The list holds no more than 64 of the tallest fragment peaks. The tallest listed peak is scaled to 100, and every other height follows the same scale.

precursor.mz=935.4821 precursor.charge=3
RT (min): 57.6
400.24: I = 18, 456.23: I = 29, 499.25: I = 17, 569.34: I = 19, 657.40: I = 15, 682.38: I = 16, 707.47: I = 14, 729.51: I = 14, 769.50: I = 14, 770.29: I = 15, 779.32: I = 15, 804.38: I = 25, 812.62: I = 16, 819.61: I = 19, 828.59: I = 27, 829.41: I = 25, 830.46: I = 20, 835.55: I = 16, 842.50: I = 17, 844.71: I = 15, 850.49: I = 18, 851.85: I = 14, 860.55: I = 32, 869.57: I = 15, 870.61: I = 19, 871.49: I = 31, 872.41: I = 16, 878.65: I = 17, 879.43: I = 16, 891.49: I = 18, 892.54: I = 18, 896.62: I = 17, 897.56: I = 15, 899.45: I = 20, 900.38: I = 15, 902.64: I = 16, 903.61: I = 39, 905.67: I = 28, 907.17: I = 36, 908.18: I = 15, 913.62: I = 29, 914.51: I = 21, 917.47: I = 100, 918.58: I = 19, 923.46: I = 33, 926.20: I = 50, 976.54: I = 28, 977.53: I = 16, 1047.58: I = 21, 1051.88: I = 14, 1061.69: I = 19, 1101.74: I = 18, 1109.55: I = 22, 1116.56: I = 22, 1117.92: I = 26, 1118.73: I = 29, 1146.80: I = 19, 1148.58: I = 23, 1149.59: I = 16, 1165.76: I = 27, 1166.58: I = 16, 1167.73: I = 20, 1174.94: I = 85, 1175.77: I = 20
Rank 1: ELSSWVLAQHYVGN[Deamidated]ATAFFILPDPK, probability 60%; else ELSSWVLAQ[Deamidated]HYVGNATAFFILPDPK, probability 15%
Ions assigned (top candidate): 456.23 = y4+ | 569.34 = y5+ | 682.38 = y6+ | 707.47 = b12++ | 976.54 = y8+ | 977.53 = y8+ 13C | 1047.58 = y9+ | 1101.74 = y20++ | 1118.73 = b20++ | 1148.58 = y10+ | 1149.59 = y10+ 13C | 1174.94 = b21++

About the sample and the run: Experimental condition: run type: standard; material: synthetic tryptic peptide pool. Setup: Orbitrap Fusion ETD, CID. The fragment scans are low resolution (about ±0.5 m/z). Origin: chemical peptide synthesis.